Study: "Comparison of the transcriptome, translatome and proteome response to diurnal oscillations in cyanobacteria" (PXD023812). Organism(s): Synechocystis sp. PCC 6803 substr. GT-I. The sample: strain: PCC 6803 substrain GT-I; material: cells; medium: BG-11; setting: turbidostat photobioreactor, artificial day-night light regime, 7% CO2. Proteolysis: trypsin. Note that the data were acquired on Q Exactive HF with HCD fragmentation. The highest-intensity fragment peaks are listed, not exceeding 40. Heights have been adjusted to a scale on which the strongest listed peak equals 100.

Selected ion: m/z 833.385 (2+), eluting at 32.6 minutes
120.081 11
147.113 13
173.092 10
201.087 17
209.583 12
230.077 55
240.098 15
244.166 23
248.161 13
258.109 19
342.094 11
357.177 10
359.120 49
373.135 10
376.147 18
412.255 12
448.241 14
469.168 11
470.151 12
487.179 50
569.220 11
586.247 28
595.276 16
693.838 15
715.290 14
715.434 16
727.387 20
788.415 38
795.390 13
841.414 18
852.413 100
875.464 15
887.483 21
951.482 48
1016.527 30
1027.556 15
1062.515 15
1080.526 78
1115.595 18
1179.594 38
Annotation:
| m/z | ion |
|---|---|
| 147.113 | y1 +K |
| 248.161 | y2 +T |
| 448.241 | y4 +AE |
| 595.276 | y5 +M(ox) |
| 795.390 | y7 +SI |
| 852.413 | y8 +G |
| 951.482 | y9 +V |
| 1080.526 | y10 +E |
| 1179.594 | y11 +V |
| 230.077 | b2 +ND |
| 359.120 | b3 +E |
| 487.179 | b4 +Q |
| 586.247 | b5 +V |
| 715.290 | b6 +E |
| 788.415 | y8-CH4SO |
| 887.483 | y9-CH4SO |
| 1016.527 | y10-CH4SO |
| 1062.515 | y10-H2O |
| 1115.595 | y11-CH4SO |
| 342.094 | b3-NH3 |
| 469.168 | b4-H2O |
| 470.151 | b4-NH3 |
| 569.220 | b5-NH3 |
| 173.092 | AE-CO internal |
| 201.087 | AE internal |
| 240.098 | EQ-H2O internal |
| 258.109 | EQ internal |
| 357.177 | EQV internal |
| 373.135 | DEQ internal |
Best candidate: NDEQVEVGSIM(ox)AETK [almost certain]
Mods: oxidation on M11
Formula: C67H112N18O29S
Monoisotopic mass: 1664.7563 Da
From protein: DNA-directed RNA polymerase subunit beta' (rpoC2, P73334)
Location: 493-507
Observed mass: 1664.755 Da
Order taken from the database: N1-D2, S9-I10, A12-E13